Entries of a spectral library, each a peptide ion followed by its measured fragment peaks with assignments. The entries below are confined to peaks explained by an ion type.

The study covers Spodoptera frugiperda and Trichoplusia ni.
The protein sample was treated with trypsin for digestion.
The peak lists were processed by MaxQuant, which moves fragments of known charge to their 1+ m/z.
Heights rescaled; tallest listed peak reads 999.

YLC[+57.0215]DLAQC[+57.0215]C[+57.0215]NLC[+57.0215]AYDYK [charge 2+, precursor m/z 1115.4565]
add_peak(1565.619, 243) "y12"
add_peak(1494.577, 117) "y11"
add_peak(1476.561, 129) "y11-H2O"
add_peak(1366.521, 307) "y10"
add_peak(1206.491, 168) "y9"
add_peak(1046.463, 124) "y8"
add_peak(932.418, 161) "y7"
add_peak(819.335, 441) "y6"
add_peak(665.296, 62) "b5"
add_peak(659.303, 208) "y5"
add_peak(637.300, 126) "a5"
add_peak(588.264, 325) "y4"
add_peak(552.212, 386) "b4"
add_peak(548.196, 168) "C[+57.0215]C[+57.0215]NL internal"
add_peak(524.217, 59) "a4"
add_peak(510.166, 158) "C[+57.0215]AYD internal"
add_peak(460.185, 161) "C[+57.0215]DLA internal"
add_peak(437.185, 188) "b3"
add_peak(435.109, 119) "C[+57.0215]C[+57.0215]N internal"
add_peak(425.201, 330) "y3"
add_peak(389.148, 999) "LC[+57.0215]D internal"
add_peak(388.164, 103) "C[+57.0215]NL internal"
add_peak(350.134, 100) "AYD internal"
add_peak(321.068, 76) "C[+57.0215]C[+57.0215] internal"
add_peak(310.176, 810) "y2"
add_peak(300.155, 112) "DLA internal"
add_peak(277.154, 486) "b2"
add_peak(276.064, 847) "C[+57.0215]D internal"
add_peak(274.122, 107) "LC[+57.0215] internal"
add_peak(249.159, 794) "a2"
add_peak(235.107, 59) "AY internal"
add_peak(232.075, 96) "C[+57.0215]A internal"
add_peak(229.118, 82) "DL internal"
add_peak(200.103, 58) "AQ internal"
add_peak(147.113, 323) "y1"
add_peak(136.076, 831) "immonium Y"
add_peak(133.043, 569) "immonium C(cam)"
add_peak(130.086, 141) "y1-NH3"
add_peak(129.102, 266) "y1-H2O"
Confidence: high